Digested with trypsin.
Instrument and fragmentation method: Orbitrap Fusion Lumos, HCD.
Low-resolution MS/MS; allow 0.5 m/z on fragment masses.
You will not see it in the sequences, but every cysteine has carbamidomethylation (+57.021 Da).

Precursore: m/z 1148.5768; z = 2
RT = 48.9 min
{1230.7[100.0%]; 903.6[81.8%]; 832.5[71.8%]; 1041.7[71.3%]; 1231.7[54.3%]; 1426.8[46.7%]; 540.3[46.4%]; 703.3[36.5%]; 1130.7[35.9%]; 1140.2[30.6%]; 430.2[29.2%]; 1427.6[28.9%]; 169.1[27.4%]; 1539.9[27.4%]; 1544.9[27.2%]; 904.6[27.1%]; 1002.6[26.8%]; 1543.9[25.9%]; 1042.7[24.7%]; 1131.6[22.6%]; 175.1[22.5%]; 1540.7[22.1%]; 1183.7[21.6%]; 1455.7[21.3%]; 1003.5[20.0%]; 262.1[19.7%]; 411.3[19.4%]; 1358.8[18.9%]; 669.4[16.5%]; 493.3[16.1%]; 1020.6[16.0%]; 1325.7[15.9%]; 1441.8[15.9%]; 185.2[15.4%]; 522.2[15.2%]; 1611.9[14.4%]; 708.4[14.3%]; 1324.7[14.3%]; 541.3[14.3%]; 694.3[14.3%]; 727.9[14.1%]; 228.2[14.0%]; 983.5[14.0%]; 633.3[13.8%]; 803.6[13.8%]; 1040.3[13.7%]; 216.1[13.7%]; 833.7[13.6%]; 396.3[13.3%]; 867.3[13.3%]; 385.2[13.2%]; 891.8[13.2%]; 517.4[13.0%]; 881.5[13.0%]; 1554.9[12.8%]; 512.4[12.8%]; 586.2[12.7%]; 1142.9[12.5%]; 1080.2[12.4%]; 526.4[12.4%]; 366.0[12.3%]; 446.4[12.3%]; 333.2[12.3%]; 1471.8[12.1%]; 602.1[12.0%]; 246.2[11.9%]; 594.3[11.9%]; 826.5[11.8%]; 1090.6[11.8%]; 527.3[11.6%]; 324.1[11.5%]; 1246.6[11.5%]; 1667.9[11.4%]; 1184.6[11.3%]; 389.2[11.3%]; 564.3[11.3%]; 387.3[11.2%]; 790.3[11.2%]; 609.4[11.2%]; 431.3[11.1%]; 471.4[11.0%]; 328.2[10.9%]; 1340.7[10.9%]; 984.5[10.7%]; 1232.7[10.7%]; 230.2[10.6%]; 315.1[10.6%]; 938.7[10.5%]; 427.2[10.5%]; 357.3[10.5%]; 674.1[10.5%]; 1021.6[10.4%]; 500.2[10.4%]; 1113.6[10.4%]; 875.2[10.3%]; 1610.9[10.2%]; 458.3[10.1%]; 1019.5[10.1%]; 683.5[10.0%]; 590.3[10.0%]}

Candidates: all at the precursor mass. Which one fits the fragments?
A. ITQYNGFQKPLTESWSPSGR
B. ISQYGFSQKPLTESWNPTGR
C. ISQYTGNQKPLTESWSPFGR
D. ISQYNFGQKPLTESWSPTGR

Answer: D
Match counts for b and y ions: 3 for A, 4 for B, 7 for C and 12 for D.

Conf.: firm, 99%
Assignments:
ion	m/z
y1	175.1
y3-H2O	315.1
y3	333.2
y4	430.2
y4 isotope	431.3
y5	517.4
y6	703.3
y7	790.3
y11	1230.7
y11 isotope	1231.7
y12	1358.8